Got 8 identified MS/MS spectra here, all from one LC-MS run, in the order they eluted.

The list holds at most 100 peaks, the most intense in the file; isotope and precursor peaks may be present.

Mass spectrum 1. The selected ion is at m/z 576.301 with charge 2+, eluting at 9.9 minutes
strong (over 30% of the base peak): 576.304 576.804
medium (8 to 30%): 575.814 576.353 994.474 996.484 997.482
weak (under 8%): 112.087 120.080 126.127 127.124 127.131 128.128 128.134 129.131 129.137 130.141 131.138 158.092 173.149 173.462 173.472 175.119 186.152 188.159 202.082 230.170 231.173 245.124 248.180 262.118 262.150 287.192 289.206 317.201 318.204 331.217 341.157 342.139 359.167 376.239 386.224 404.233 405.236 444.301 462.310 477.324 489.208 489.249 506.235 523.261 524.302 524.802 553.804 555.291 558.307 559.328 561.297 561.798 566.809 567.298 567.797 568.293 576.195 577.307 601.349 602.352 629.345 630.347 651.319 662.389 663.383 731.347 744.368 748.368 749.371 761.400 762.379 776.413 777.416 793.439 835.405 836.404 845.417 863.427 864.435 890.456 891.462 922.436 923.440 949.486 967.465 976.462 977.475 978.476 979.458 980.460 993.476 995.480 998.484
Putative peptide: [TMT6plex]-SSPGAFNSR (confidence 99%)
Modifications: a TMT 6/10/11-plex tag on the N-terminus | Molecular formula: C46[13C]4H79N14[15N]O16 | Monoisotopic mass: 1150.5934 Da | Bond coverage: 8 of 8 | Source protein: Actin cytoskeleton-regulatory complex protein PAN1 (CTHT_0023240, G0S4R3)
Peak identities: 576.30 is p++; 576.80 is p++ 13C; 629.35 is b5; 748.37 is y7; 230.17 is intact tag; 127.12 is tag reporter; 776.41 is b6; 126.13 is tag reporter; 127.13 is tag reporter; 404.23 is b2; 128.13 is tag reporter; 175.12 is y1; 129.13 is tag reporter; 567.30 is p-H2O++; 129.14 is tag reporter; 835.41 is y8; 128.13 is tag reporter; 131.14 is tag reporter; 890.46 is b7; 317.20 is b1; 130.14 is tag reporter; 567.80 is p-H2O++ 13C; 577.31 is p++ 13C2; 558.31 is b4; 120.08 is immonium F; 601.35 is a5; 749.37 is y7 13C; 630.35 is b5 13C; 376.24 is a2; 777.42 is b6 13C; 245.12 is y2-NH3; 359.17 is y3-NH3; 836.40 is y8 13C; 731.35 is y7-NH3; 158.09 is y1-NH3; 891.46 is b7 13C; 289.21 is a1; 262.15 is y2; 651.32 is y6; 568.29 is p-H2O++ 13C2; 112.09 is immonium R-NH3; 602.35 is a5 13C; 523.26 is y4; 405.24 is b2 13C; 386.22 is b2-H2O; 506.24 is y4-NH3; 318.20 is b1 13C; 231.17 is intact tag 13C

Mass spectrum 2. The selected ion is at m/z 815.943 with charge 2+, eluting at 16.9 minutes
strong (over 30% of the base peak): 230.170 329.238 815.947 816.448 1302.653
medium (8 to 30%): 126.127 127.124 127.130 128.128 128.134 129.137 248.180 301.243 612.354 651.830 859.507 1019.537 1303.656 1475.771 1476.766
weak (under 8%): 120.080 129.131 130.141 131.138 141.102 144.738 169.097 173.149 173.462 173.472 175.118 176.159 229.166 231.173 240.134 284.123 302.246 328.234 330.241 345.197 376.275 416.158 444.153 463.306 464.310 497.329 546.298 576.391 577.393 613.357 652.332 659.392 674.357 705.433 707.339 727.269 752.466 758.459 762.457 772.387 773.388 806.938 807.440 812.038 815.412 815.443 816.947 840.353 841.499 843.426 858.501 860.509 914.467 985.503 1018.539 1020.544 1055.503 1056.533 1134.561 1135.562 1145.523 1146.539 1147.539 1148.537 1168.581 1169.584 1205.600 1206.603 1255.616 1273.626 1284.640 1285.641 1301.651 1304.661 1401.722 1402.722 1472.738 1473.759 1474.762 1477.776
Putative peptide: [TMT6plex]-VPADC[Carbamidomethyl]PGELSK[TMT6plex] (confidence 99%)
Modifications: a TMT 6/10/11-plex tag on the N-terminus, carbamidomethylation on C5 and a TMT 6/10/11-plex tag on K11 | Molecular formula: C65[13C]8H121N15[15N]2O22S | Monoisotopic mass: 1629.8802 Da | Bond coverage: 10 of 10 | Source protein: Protein BZZ1 (CTHT_0052420, G0SDN6)
Peak identities: 815.95 is p++; 816.45 is p++ 13C; 1302.65 is y10; 329.24 is b1; 230.17 is intact tag; 1303.66 is y10 13C; 301.24 is a1; 1019.54 is y7; 859.51 is y6; 612.35 is b4; 651.83 is y10++; 127.13 is tag reporter; 127.12 is tag reporter; 126.13 is tag reporter; 128.13 is tag reporter; 128.13 is tag reporter; 129.14 is tag reporter; 129.13 is tag reporter; 860.51 is y6 13C; 131.14 is tag reporter; 376.28 is y1; 130.14 is tag reporter; 1020.54 is y7 13C; 463.31 is y2; 576.39 is y3; 652.33 is y10++ 13C; 772.39 is b5; 1134.56 is y8; 444.15 is PADC[Carbamidomethyl] internal; 284.12 is PAD internal; 330.24 is b1 13C; 169.10 is PA internal; 1055.50 is b8; 762.46 is y5; 806.94 is p-H2O++; 613.36 is b4 13C; 1284.64 is y10-H2O; 1135.56 is y8 13C; 816.95 is p++ 13C2; 1205.60 is y9; 141.10 is PA-CO internal; 302.25 is a1 13C; 807.44 is p-H2O++ 13C; 497.33 is b3; 231.17 is intact tag 13C; 1169.58 is b9 13C; 705.43 is y4; 773.39 is b5 13C; 577.39 is y3 13C; 1255.62 is b10; 1206.60 is y9 13C; 464.31 is y2 13C; 1285.64 is y10-H2O 13C; 1168.58 is b9; 1304.66 is y10 13C2; 841.50 is y6-H2O

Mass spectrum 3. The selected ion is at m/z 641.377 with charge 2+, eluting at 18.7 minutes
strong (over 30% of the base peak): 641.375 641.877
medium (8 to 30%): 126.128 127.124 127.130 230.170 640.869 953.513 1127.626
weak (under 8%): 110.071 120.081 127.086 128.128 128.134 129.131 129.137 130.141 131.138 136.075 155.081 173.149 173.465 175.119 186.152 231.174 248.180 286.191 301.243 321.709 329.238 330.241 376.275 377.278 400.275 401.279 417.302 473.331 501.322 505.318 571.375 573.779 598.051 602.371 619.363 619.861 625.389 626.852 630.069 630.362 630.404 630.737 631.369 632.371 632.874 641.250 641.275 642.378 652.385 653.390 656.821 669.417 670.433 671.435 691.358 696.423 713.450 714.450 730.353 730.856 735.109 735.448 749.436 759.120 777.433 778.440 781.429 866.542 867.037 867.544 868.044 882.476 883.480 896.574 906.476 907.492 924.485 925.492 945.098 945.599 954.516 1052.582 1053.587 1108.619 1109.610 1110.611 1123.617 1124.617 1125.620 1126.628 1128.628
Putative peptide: [TMT6plex]-VATEFEK[TMT6plex] (confidence 99%)
Modifications: a TMT 6/10/11-plex tag on the N-terminus and a TMT 6/10/11-plex tag on K7 | Molecular formula: C53[13C]8H98N10[15N]2O17 | Monoisotopic mass: 1280.7382 Da | Bond coverage: 6 of 6 | Source protein: RRM domain-containing protein (CTHT_0071590, G0SFP4)
Peak identities: 641.38 is p++; 641.88 is p++ 13C; 127.13 is tag reporter; 230.17 is intact tag; 126.13 is tag reporter; 127.12 is tag reporter; 953.51 is y6; 329.24 is b1; 129.14 is tag reporter; 376.28 is y1; 882.48 is y5; 131.14 is tag reporter; 130.14 is tag reporter; 301.24 is a1; 128.13 is tag reporter; 400.28 is b2; 954.52 is y6 13C; 128.13 is tag reporter; 652.39 is y3; 129.13 is tag reporter; 120.08 is immonium F; 906.48 is b6; 781.43 is y4; 630.36 is b4; 632.37 is p-H2O++; 883.48 is y5 13C; 505.32 is y2; 777.43 is b5; 501.32 is b3; 642.38 is p++ 13C2; 632.87 is p-H2O++ 13C; 653.39 is y3 13C; 330.24 is b1 13C; 377.28 is y1 13C; 631.37 is b4 13C; 602.37 is a4; 231.17 is intact tag 13C; 778.44 is b5 13C; 473.33 is a3; 401.28 is b2 13C; 749.44 is a5

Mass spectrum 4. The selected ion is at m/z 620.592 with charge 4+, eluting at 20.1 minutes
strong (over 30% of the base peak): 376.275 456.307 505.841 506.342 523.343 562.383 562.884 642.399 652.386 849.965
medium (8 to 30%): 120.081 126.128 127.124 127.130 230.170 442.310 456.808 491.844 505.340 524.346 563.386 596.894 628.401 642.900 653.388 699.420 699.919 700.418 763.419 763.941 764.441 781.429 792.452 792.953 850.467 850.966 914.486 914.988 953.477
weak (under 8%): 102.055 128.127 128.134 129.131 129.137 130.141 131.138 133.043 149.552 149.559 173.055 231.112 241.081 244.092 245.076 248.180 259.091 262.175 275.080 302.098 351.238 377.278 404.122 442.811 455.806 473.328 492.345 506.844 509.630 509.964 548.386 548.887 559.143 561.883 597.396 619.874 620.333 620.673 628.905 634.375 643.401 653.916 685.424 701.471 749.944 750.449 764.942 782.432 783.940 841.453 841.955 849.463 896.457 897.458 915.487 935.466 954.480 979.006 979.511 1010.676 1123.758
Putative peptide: [TMT6plex]-GGK[TMT6plex]PIVIC[Carbamidomethyl]NEGDEEFK[TMT6plex] (confidence 99%)
Modifications: a TMT 6/10/11-plex tag on the N-terminus, a TMT 6/10/11-plex tag on K3, carbamidomethylation on C8 and a TMT 6/10/11-plex tag on K16 | Molecular formula: C101[13C]12H182N23[15N]3O33S | Monoisotopic mass: 2478.3397 Da | Bond coverage: 12 of 15 | Source protein: glutamine--fructose-6-phosphate transaminase (isomerizing) (CTHT_0003740, G0RZP9)
Peak identities: 505.84 is b6++; 523.34 is y2; 562.38 is b7++; 376.28 is y1; 506.34 is b6++ 13C; 456.31 is b5++; 642.40 is b8++; 652.39 is y3; 562.88 is b7++ 13C; 849.97 is b12++; 699.42 is b9++; 850.47 is b12++ 13C; 699.92 is b9++ 13C; 763.94 is b10++; 642.90 is b8++ 13C; 524.35 is y2 13C; 764.44 is b10++ 13C; 953.48 is y6; 781.43 is y4; 120.08 is immonium F; 456.81 is b5++ 13C; 914.49 is b13++; 850.97 is b12++ 13C2; 230.17 is intact tag; 792.45 is b11++; 763.42 is y4-H2O; 127.13 is tag reporter; 700.42 is b9++ 13C2; 563.39 is b7++ 13C2; 653.39 is y3 13C; 126.13 is tag reporter; 792.95 is b11++ 13C; 127.12 is tag reporter; 914.99 is b13++ 13C; 841.45 is b12-NH3++; 954.48 is y6 13C; 896.46 is y5; 634.38 is y3-H2O; 129.14 is tag reporter; 133.04 is immonium C(cam); 351.24 is b3++; 377.28 is y1 13C; 643.40 is b8++ 13C2; 506.84 is b6++ 13C2; 128.13 is tag reporter; 128.13 is tag reporter; 131.14 is tag reporter; 130.14 is tag reporter; 764.94 is b10++ 13C2; 245.08 is DE internal; 782.43 is y4 13C; 129.13 is tag reporter; 275.08 is C[Carbamidomethyl]N internal; 1010.68 is b6; 979.01 is b14++; 102.06 is immonium E; 262.18 is y2++; 841.96 is b12-NH3++ 13C; 241.08 is EE-H2O internal; 897.46 is y5 13C; 404.12 is C[Carbamidomethyl]NE internal; 259.09 is EE internal; 244.09 is NE internal; 701.47 is b3; 915.49 is b13++ 13C2; 302.10 is EGD internal; 173.06 is GD internal; 1123.76 is b7; 935.47 is y6-H2O; 979.51 is b14++ 13C; 783.94 is b11-NH3++

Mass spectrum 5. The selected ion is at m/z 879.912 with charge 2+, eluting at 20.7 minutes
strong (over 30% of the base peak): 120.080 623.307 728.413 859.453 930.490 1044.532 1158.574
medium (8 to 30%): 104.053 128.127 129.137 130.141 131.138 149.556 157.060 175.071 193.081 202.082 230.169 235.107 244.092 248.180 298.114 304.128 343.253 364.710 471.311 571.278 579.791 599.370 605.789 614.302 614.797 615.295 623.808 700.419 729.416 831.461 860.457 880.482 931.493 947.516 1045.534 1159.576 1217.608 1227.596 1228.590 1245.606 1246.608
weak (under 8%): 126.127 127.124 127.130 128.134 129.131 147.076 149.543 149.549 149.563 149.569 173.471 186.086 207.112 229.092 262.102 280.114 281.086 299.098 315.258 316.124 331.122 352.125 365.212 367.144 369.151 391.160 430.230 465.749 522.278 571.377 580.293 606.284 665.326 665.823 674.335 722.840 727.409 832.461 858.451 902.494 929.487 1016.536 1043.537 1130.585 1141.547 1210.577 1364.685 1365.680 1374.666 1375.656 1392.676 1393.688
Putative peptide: [TMT6plex]-IQQEMANNSFSSSS (confidence 99%)
Modifications: a TMT 6/10/11-plex tag on the N-terminus | Molecular formula: C69[13C]4H116N19[15N]O28S | Monoisotopic mass: 1757.8093 Da | Bond coverage: 12 of 13 | Source protein: Mitochondrial import inner membrane translocase subunit (CTHT_0023740, G0S516)
Peak identities: 728.41 is b4; 930.49 is b6; 859.45 is b5; 1044.53 is b7; 120.08 is immonium F; 1158.57 is b8; 931.49 is b6 13C; 1245.61 is b9; 860.46 is b5 13C; 599.37 is b3; 1227.60 is b9-H2O; 175.07 is y2-H2O; 729.42 is b4 13C; 1045.53 is b7 13C; 471.31 is b2; 343.25 is b1; 1159.58 is b8 13C; 1228.59 is b9-H2O 13C; 230.17 is intact tag; 193.08 is y2; 1246.61 is b9 13C; 298.11 is NNS-H2O internal; 831.46 is a5; 235.11 is SF internal; 130.14 is tag reporter; 129.14 is tag reporter; 700.42 is a4; 104.05 is immonium M; 128.13 is tag reporter; 131.14 is tag reporter; 1217.61 is a9; 202.08 is NS internal; 902.49 is a6; 128.13 is tag reporter; 127.13 is tag reporter; 229.09 is NN internal; 207.11 is SF-CO internal; 126.13 is tag reporter; 127.12 is tag reporter; 1141.55 is b8-NH3; 1392.68 is b10; 1364.69 is a10; 316.12 is NNS internal; 1016.54 is a7; 129.13 is tag reporter; 1130.59 is a8; 1375.66 is b10-NH3; 262.10 is y3-H2O; 571.38 is a3; 315.26 is a1; 1374.67 is b10-H2O; 832.46 is a5 13C; 1393.69 is b10 13C; 1365.68 is a10 13C; 186.09 is AN internal; 280.11 is y3; 367.14 is y4

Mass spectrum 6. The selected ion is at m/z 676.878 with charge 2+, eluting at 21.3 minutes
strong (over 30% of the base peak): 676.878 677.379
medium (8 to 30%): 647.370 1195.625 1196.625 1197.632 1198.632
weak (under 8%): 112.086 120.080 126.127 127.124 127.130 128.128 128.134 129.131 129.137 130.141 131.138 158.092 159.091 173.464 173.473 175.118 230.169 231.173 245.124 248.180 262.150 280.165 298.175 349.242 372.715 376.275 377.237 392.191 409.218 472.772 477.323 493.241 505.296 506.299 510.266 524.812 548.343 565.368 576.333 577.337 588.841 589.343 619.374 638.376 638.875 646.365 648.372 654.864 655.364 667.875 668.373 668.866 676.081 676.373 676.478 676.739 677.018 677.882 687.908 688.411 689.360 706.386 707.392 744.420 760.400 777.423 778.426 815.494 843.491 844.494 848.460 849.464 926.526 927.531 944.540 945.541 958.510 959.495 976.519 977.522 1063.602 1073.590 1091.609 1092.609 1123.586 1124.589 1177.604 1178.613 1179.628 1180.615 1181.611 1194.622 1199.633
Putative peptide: [TMT6plex]-FQAAPVTFSR (confidence 99%)
Modifications: a TMT 6/10/11-plex tag on the N-terminus | Molecular formula: C60[13C]4H98N15[15N]O16 | Monoisotopic mass: 1351.7451 Da | Bond coverage: 9 of 9 | Source protein: Arginine biosynthesis bifunctional protein ArgJ, mitochondrial (CTHT_0066530, G0SGJ3)
Peak identities: 676.88 is p++; 677.38 is p++ 13C; 647.37 is b4; 230.17 is intact tag; 976.52 is y9; 126.13 is tag reporter; 848.46 is y8; 576.33 is b3; 377.24 is b1; 127.13 is tag reporter; 127.12 is tag reporter; 505.30 is b2; 706.39 is y6; 128.13 is tag reporter; 667.88 is p-H2O++; 777.42 is y7; 129.14 is tag reporter; 128.13 is tag reporter; 843.49 is b6; 130.14 is tag reporter; 175.12 is y1; 129.13 is tag reporter; 977.52 is y9 13C; 131.14 is tag reporter; 668.37 is p-H2O++ 13C; 677.88 is p++ 13C2; 349.24 is a1; 944.54 is b7; 648.37 is b4 13C; 245.12 is y2-NH3; 120.08 is immonium F; 849.46 is y8 13C; 298.18 is PVT internal; 689.36 is y6-NH3; 926.53 is b7-H2O; 392.19 is y3-NH3; 844.49 is b6 13C; 945.54 is b7 13C; 959.50 is y9-NH3; 707.39 is y6 13C; 778.43 is y7 13C; 280.17 is PVT-H2O internal; 493.24 is y4-NH3; 510.27 is y4; 548.34 is a3; 1091.61 is b8; 262.15 is y2; 815.49 is a6; 409.22 is y3; 958.51 is y9-H2O; 158.09 is y1-NH3; 927.53 is b7-H2O 13C; 619.37 is a4; 112.09 is immonium R-NH3; 231.17 is intact tag 13C; 744.42 is b5; 577.34 is b3 13C; 506.30 is b2 13C; 760.40 is y7-NH3; 1092.61 is b8 13C; 1073.59 is b8-H2O

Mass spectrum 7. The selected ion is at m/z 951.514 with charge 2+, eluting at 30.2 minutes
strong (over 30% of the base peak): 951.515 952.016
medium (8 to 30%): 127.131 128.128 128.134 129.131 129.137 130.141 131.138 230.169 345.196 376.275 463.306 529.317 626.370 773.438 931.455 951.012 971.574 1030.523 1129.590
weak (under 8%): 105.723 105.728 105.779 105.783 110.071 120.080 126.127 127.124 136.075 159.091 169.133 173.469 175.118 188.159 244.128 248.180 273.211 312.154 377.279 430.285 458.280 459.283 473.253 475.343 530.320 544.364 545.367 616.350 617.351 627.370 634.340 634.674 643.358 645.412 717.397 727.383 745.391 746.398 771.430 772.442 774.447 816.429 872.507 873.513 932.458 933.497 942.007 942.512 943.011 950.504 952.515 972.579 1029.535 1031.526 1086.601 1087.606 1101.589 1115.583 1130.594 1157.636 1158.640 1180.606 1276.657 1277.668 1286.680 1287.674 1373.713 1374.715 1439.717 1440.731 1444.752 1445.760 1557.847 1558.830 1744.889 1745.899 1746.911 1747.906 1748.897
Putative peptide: [TMT6plex]-DLASEADVVFYSK[TMT6plex] (confidence 99%)
Modifications: a TMT 6/10/11-plex tag on the N-terminus and a TMT 6/10/11-plex tag on K13 | Molecular formula: C81[13C]8H138N16[15N]2O27 | Monoisotopic mass: 1901.0188 Da | Bond coverage: 12 of 12 | Source protein: Carbohydrate kinase PfkB domain-containing protein (CTHT_0065770, G0SGB9)
Peak identities: 951.52 is p++; 952.02 is p++ 13C; 931.46 is b7; 230.17 is intact tag; 128.13 is tag reporter; 128.13 is tag reporter; 773.44 is y4; 129.13 is tag reporter; 1030.52 is b8; 345.20 is b1; 130.14 is tag reporter; 1129.59 is b9; 129.14 is tag reporter; 463.31 is y2; 127.13 is tag reporter; 131.14 is tag reporter; 971.57 is y6; 529.32 is b3; 626.37 is y3; 376.28 is y1; 126.13 is tag reporter; 872.51 is y5; 458.28 is b2; 127.12 is tag reporter; 745.39 is b5; 1157.64 is y8; 774.45 is y4 13C; 932.46 is b7 13C; 816.43 is b6; 943.01 is p-H2O++ 13C; 1086.60 is y7; 1373.71 is y10; 952.52 is p++ 13C2; 1276.66 is b10; 1130.59 is b9 13C; 942.51 is p-H2O++; 616.35 is b4; 1444.75 is y11; 1031.53 is b8 13C; 1374.72 is y10 13C; 430.29 is a2; 1277.67 is b10 13C; 717.40 is a5; 972.58 is y6 13C; 1445.76 is y11 13C; 1439.72 is b11; 1158.64 is y8 13C; 873.51 is y5 13C; 1286.68 is y9; 627.37 is y3 13C; 746.40 is b5 13C; 120.08 is immonium F; 136.08 is immonium Y; 617.35 is b4 13C; 1087.61 is y7 13C; 530.32 is b3 13C; 459.28 is b2 13C; 1440.73 is b11 13C; 377.28 is y1 13C; 1101.59 is a9; 1287.67 is y9 13C; 727.38 is b5-H2O

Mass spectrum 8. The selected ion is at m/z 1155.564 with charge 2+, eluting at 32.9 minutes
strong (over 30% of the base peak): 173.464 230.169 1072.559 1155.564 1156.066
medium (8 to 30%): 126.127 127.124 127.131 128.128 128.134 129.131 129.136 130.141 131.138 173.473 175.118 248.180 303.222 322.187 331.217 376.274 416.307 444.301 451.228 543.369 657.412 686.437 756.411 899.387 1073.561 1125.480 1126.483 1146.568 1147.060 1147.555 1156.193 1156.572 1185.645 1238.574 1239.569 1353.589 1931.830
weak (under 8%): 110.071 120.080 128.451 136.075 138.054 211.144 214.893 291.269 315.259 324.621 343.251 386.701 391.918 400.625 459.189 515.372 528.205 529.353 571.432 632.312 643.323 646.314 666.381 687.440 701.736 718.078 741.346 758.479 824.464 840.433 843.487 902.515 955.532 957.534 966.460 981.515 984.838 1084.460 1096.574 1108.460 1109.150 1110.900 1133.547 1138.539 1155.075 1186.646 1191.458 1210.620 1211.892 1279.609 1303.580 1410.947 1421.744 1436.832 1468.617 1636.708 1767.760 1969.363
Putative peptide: [TMT6plex]-TIVNWNDLPEMTTDEFR (confidence 99%)
Modifications: a TMT 6/10/11-plex tag on the N-terminus | Molecular formula: C99[13C]4H157N24[15N]O33S | Monoisotopic mass: 2309.1201 Da | Bond coverage: 12 of 16 | Source protein: Carbohydrate kinase PfkB domain-containing protein (CTHT_0065770, G0SGB9)
Peak identities: 1156.07 is p++ 13C; 1155.56 is p++; 1072.56 is b7; 230.17 is intact tag; 1238.57 is y10; 128.13 is tag reporter; 451.23 is y3; 543.37 is b3; 1125.48 is y9; 331.22 is b1; 1147.06 is p-NH3++; 128.13 is tag reporter; 444.30 is b2; 657.41 is b4; 127.13 is tag reporter; 129.13 is tag reporter; 129.14 is tag reporter; 126.13 is tag reporter; 130.14 is tag reporter; 131.14 is tag reporter; 175.12 is y1; 127.12 is tag reporter; 1239.57 is y10 13C; 1147.56 is p-NH3++ 13C; 1073.56 is b7 13C; 1156.57 is p++ 13C2; 1126.48 is y9 13C; 322.19 is y2; 1185.65 is b8; 899.39 is y7; 416.31 is a2; 1146.57 is p-H2O++; 303.22 is a1; 1353.59 is y11; 1186.65 is b8 13C; 957.53 is b6; 843.49 is b5; 459.19 is PEMT internal; 120.08 is immonium F; 1767.76 is y14; 515.37 is a3; 1108.46 is y9-NH3; 1636.71 is y13-NH3; 211.14 is LP internal

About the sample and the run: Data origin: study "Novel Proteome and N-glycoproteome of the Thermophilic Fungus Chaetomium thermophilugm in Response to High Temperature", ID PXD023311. The sample originates from Thermochaetoides thermophila. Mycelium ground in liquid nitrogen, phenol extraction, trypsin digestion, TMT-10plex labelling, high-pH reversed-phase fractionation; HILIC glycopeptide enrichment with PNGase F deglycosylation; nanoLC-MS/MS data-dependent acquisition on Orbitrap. Conditions of this sample: strain: CGMCC 3.17990; material: mycelium; medium: CCM medium; time: 3 days growth; temperature: 30, 50 and 55 °C mixed in one TMT set; fraction: 13. The sample was digested using trypsin. For these measurements the instrument was Q Exactive Plus and fragmentation was done by HCD.